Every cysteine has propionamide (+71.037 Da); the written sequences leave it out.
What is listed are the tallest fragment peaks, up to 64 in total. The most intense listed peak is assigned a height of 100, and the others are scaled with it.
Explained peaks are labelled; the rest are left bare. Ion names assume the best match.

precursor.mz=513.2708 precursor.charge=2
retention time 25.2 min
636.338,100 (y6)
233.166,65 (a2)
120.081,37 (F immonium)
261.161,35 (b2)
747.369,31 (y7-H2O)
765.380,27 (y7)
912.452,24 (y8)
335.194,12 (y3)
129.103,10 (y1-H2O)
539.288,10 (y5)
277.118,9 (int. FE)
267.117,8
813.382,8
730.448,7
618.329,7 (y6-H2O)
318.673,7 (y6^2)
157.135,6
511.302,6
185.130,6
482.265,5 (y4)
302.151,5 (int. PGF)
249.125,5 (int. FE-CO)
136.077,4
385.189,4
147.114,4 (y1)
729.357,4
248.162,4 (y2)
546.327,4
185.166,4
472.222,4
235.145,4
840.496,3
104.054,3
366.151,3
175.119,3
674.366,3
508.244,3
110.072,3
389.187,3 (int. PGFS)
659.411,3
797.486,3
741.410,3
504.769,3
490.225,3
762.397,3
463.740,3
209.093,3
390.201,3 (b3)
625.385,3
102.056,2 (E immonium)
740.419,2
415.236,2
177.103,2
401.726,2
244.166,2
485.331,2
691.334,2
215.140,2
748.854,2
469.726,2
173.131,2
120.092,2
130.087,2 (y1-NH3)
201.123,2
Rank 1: IFEPGFSTK, 0.99
Mods: none | Molecular formula: C49H72N10O14 | Theoretical neutral mass: 1024.5229 Da | Precursor mass error: +4.0 ppm | Explained intensity: 74% | Backbone bonds with an ion: 8 of 8 | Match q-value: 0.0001 | Precursor neutral mass: 1024.527 Da | Residues the ladder does not order: none

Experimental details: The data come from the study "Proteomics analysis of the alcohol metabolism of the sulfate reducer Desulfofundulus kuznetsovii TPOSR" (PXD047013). The analysed material came from Desulfofundulus sp. TPOSR. Recorded for this sample: strain: TPOSR (DSM 110707); genome: GCF_011393055.1; material: cells; treatment: lactate (20 mM) as electron donor; time: mid-exponential phase. Protease: trypsin. Fragmentation by HCD; spectra measured on Orbitrap Exploris 480.